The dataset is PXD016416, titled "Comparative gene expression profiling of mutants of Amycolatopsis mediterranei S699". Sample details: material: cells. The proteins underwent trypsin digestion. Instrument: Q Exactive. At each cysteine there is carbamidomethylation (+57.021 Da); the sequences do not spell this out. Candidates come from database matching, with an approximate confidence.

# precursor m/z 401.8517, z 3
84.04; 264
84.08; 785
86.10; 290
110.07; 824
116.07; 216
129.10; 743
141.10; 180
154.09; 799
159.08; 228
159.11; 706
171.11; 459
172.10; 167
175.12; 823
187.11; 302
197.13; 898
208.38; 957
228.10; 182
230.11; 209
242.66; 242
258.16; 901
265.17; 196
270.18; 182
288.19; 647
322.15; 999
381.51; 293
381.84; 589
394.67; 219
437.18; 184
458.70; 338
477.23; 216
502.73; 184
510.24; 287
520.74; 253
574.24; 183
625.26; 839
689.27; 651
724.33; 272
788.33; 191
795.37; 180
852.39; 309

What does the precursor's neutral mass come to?
1202.533 Da, calculated as (m/z − 1.00728) × 3.

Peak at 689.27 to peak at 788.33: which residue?
Gap 99.06: valine (V), residue mass 99.07.

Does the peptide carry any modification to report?
Yes, this peptide carries oxidation on M10.

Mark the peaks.
110.07: imm H; 159.11: a2; 175.12: y1; 187.11: b2; 230.11: int(TGA); 258.16: y2-CH4SO; 322.15: y2; 394.67: y6++; 437.18: y3; 458.70: y8++; 510.24: y4-CH4SO; 574.24: y4; 625.26: y5-CH4SO; 689.27: y5; 724.33: y6-CH4SO; 788.33: y6; 795.37: y7-CH4SO; 852.39: y8-CH4SO

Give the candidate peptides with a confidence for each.
VSTGAVDHDM[+15.9949]R
Reliability: 0.99

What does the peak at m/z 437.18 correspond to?
m/z 437.18 corresponds to y3, i.e. the last 3 residues (DMR), charge 1+.

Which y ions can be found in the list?
y1, y2, y3, y4, y5, y6 and y8.

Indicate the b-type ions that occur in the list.
b2.